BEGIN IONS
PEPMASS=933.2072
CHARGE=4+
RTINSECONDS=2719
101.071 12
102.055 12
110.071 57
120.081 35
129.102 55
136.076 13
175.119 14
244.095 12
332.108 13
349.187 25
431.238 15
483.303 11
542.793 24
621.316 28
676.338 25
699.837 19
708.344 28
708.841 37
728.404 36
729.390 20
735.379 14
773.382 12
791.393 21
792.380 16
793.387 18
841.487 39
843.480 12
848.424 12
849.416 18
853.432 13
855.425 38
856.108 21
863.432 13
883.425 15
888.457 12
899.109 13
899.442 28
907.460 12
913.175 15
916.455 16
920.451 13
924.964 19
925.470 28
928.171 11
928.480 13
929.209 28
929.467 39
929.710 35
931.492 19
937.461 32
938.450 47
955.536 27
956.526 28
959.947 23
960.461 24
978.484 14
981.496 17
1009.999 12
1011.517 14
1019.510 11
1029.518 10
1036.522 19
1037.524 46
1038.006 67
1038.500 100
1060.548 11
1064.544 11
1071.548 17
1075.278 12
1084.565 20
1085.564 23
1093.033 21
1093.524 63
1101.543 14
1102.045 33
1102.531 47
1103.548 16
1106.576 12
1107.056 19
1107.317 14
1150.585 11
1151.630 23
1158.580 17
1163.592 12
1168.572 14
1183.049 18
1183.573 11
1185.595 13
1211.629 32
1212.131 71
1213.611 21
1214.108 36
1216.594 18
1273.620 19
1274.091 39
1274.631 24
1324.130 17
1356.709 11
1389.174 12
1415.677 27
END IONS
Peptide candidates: {"LRVNTGSLNETDDIQGVSHFLEHMVFNGSTHFK": 0.90}
Elemental formula: C163H249N47O52S
Calculated monoisotopic mass: 3728.8005 Da
Precursor mass error: -0.2 ppm
Bond coverage: 12 of 32
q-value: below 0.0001
Residues whose order the peaks leave open: L1-N4, T5-S7, T11-D13, Q15-E22, H23-M24, F26-N27, G28-T30, H31-K33
Peak identities:
m/z 101.07: imm(Q)
m/z 102.06: imm(E)
m/z 110.07: imm(H)
m/z 120.08: imm(F)
m/z 129.10: y1-H2O
m/z 332.11: internal TDD
m/z 431.24: y3
m/z 483.30: b4
m/z 542.79: b10++
m/z 676.34: y6
m/z 699.84: b13-NH3++
m/z 708.34: b13++
m/z 708.84: b13++ iso1
m/z 728.40: b7
m/z 841.49: b8
m/z 848.42: b16-H2O++
m/z 937.46: y8
m/z 955.54: b9
m/z 1010.00: b19-H2O++
m/z 1019.51: y9-NH3
m/z 1036.52: y9
m/z 1084.57: b10
m/z 1085.56: b10 iso1
m/z 1093.03: y19-NH3++
m/z 1101.54: y19++
m/z 1102.05: y19++ iso1
m/z 1213.61: b22++
m/z 1214.11: b22++ iso1
m/z 1273.62: b23-NH3++
m/z 1415.68: b13

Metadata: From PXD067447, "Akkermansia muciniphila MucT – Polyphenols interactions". The sample under study is from Akkermansia muciniphila ATCC BAA-835. Sample conditions: strain: MucT (ATCC BAA-835); material: cells; medium: basal medium; treatment: vehicle control; time: 21 h. The protein sample was treated with trypsin for digestion. Fragmentation by HCD; spectra measured on Orbitrap Exploris 480.